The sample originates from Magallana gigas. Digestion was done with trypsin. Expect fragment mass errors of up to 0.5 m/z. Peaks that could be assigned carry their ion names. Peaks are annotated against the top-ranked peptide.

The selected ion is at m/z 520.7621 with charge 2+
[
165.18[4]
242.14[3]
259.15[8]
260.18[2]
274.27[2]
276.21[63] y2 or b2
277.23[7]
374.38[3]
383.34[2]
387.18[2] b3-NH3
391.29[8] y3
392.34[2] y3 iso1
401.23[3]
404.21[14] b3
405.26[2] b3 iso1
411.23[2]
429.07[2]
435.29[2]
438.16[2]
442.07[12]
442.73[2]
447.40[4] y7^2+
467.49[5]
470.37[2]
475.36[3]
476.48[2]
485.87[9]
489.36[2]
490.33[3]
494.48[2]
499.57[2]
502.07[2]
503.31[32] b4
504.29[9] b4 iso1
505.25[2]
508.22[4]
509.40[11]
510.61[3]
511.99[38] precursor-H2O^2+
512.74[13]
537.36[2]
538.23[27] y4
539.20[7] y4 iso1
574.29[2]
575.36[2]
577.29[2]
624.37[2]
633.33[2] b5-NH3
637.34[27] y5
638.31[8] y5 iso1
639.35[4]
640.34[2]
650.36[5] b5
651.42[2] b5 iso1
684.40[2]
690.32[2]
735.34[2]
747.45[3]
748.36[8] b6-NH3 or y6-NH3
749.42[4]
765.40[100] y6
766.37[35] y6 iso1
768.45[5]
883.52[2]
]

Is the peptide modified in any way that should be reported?
Nope.

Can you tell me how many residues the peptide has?
A total of 8 residues.

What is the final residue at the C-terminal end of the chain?
It is arginine (R).

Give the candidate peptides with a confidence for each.
FQQVFDTR [high]

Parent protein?
Aromatic-L-amino-acid decarboxylase (CGI_10021536, K1S1X4), residues 160 to 167 (not unique: other genes encoding it, 3).

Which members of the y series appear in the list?
y3, y4, y5, y6 and y7.

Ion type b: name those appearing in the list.
b3, b4 and b5.